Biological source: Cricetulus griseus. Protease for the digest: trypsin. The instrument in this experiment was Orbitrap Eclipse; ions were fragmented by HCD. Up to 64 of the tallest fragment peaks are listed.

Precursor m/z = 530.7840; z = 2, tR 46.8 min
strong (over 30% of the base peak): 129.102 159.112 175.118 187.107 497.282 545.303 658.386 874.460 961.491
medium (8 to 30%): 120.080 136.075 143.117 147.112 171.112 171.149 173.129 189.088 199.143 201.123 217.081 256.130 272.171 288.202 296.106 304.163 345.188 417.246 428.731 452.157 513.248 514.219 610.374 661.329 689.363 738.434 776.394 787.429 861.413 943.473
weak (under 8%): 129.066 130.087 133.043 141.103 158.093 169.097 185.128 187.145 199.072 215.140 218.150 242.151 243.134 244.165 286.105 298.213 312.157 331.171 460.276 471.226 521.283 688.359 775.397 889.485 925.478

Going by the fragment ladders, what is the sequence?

The precursor is at m/z 530.7840, its charge is 2+, and its neutral mass is 1059.553 Da.

y ladder as read from the C-terminus, with water plus a proton (19.018) as the base:
y1 175.118: +156.100 = R
y2 304.163: +129.045 = E
y3 417.246: +113.083 = L/I
y4 545.303: +128.057 = Q
y5 658.386: +113.083 = L/I
y6 787.429: +129.043 = E
y7 874.460: +87.031 = S
y8 961.491: +87.031 = S
Remaining mass between the last y ion and MH+: 99.07 = V

The spectrum is assigned to VSSELQIER, calculated mass 1059.556 Da. Note that the steps do not separate L from I.

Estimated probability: 0.99
Peak assignments: 175.118 (y1) | 304.163 (y2) | 417.246 (y3) | 545.303 (y4) | 658.386 (y5) | 787.429 (y6) | 874.460 (y7) | 961.491 (y8) | 187.107 (b2) | 158.093 (y1-NH3) | 428.731 (y7-H2O 2+) | 943.473 (y8-H2O) | 169.097 (b2-H2O) | 256.130 (b3-H2O) | 159.112 (a2) | 189.088 (internal SE-CO) | 199.072 (internal SE-H2O) | 215.140 (internal EL-CO) | 217.081 (internal SE) | 242.151 (internal LQ) | 243.134 (internal EL)